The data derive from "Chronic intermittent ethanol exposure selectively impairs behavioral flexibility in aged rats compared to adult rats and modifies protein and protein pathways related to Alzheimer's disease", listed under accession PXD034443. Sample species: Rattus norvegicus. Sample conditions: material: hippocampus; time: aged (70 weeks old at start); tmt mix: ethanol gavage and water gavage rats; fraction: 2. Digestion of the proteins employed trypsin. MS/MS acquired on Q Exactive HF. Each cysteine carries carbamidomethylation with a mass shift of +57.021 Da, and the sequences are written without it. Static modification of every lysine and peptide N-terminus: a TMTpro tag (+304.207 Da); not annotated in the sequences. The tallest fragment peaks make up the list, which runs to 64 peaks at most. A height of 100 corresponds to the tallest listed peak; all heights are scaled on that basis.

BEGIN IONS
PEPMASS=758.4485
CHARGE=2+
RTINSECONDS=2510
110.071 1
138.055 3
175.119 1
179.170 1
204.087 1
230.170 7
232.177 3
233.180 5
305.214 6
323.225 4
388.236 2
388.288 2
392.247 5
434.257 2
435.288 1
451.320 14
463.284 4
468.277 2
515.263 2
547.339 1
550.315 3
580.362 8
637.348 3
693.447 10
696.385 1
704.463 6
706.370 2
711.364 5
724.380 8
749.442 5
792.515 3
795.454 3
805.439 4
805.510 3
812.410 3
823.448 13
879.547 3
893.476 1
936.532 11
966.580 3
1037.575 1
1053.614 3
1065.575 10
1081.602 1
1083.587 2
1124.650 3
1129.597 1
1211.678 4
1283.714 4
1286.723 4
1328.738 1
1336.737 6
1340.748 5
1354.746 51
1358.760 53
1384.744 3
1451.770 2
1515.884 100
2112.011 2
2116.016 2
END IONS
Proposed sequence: SASSSVIEK - confident
Mods: only the fixed ones
Calculated monoisotopic mass: 1514.8801 Da
Bond coverage: 8 of 8
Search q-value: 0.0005
Protein match: Protein phosphatase 1 regulatory subunit (Ppp1r12c, A0A0G2K4R1)
Neutral mass: 1514.882 Da
Order taken from the database: none
Ions assigned: 305.21 intact tag | 392.25 b1 | 435.29 a2 | 451.32 y1 | 463.28 b2 | 550.32 b3 | 580.36 y2 | 637.35 b4 | 693.45 y3 | 696.39 a5 | 706.37 b5-H2O | 724.38 b5 | 749.44 prec-H2O²⁺ | 792.52 y4 | 795.45 a6 | 805.44 b6-H2O | 823.45 b6 | 879.55 y5 | 936.53 b7 | 966.58 y6 | 1037.58 a8 | 1053.61 y7 | 1065.58 b8 | 1124.65 y8 | 1515.88 prec